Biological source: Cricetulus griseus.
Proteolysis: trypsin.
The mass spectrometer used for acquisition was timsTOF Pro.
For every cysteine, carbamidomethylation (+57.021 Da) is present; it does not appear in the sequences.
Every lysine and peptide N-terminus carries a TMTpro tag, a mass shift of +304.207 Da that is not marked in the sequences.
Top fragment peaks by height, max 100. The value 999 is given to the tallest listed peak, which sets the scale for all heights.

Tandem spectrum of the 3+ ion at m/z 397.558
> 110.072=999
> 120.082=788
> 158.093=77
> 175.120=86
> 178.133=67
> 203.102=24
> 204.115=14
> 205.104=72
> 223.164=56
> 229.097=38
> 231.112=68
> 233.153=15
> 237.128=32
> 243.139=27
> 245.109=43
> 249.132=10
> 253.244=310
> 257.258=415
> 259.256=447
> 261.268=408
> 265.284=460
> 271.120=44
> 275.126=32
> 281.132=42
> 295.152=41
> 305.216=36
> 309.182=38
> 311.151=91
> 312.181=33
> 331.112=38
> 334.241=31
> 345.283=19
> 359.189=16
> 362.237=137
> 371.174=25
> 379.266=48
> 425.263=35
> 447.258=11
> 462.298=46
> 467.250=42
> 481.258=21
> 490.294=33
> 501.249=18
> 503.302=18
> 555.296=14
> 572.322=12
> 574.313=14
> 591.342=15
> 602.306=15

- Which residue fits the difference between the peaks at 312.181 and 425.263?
  The gap amounts to 113.082; the matching residue is leucine or isoleucine (L/I) at residue mass 113.084.

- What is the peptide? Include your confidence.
  GQEFLHR
Conf.: confident, 98%
Lower-ranked matches: none

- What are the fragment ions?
  110.07 imm. H; 120.08 imm. F; 158.09 y1-17; 175.12 y1; 295.15 y2-17; 305.22 cleaved tag; 312.18 y2; 334.24 a1; 362.24 b1; 425.26 y3; 462.30 a2; 490.29 b2; 555.30 y4-17; 572.32 y4; 591.34 a3; 602.31 b3-17